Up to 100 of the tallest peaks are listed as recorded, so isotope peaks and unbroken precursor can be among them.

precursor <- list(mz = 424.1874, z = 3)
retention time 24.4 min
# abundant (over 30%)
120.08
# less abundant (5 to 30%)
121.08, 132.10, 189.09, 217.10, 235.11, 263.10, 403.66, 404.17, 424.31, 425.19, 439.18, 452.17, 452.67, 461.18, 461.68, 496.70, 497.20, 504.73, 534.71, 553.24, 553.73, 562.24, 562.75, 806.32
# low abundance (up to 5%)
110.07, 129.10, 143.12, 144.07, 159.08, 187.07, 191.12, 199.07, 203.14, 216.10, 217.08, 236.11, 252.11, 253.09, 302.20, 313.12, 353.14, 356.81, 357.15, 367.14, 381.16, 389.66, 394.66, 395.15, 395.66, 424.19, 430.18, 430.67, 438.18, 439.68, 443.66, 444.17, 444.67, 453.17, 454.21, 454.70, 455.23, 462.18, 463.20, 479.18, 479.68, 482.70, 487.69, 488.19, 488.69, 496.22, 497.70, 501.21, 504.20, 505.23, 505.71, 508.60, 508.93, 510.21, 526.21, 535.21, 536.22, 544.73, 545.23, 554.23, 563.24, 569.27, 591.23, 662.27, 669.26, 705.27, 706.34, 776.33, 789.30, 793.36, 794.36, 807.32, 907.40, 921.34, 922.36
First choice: FDTNSHNHDAL (near certain, 99%)
Mods: none
Elemental formula: C53H75N17O20
Monoisotopic mass: 1269.5374 Da
Bonds covered: 8 of 10
Observed mass: 1269.540 Da
Order not fixed by the main ion series: S5-H6, H8-D9
Peak assignments:
110.07,immonium H
120.08,immonium F
121.08,immonium F 13C
132.10,y1
159.08,internal DA-CO
187.07,internal DA
189.09,internal DT-CO
199.07,internal DT-H2O
203.14,y2
216.10,internal TN
217.08,internal DT
235.11,a2
236.11,a2 13C
252.11,internal HN
253.09,internal HD
263.10,b2
367.14,internal NHD
424.19,prec^3
454.21,y8^2
454.70,y8^2 13C
455.23,y4
496.22,y9-NH3^2
504.20,internal HNHD
504.73,y9^2
505.23,y9^2 13C
534.71,b9^2
535.21,b9^2 13C
553.24,y10-H2O^2
553.73,y10-H2O^2 13C
554.23,y10-H2O^2 13C2
562.24,y10^2
562.75,y10^2 13C
563.24,y10^2 13C2
569.27,y5
776.33,y7-NH3
793.36,y7
794.36,y7 13C
907.40,y8

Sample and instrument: The biological source of the sample is Homo sapiens. The fragments were produced by HCD.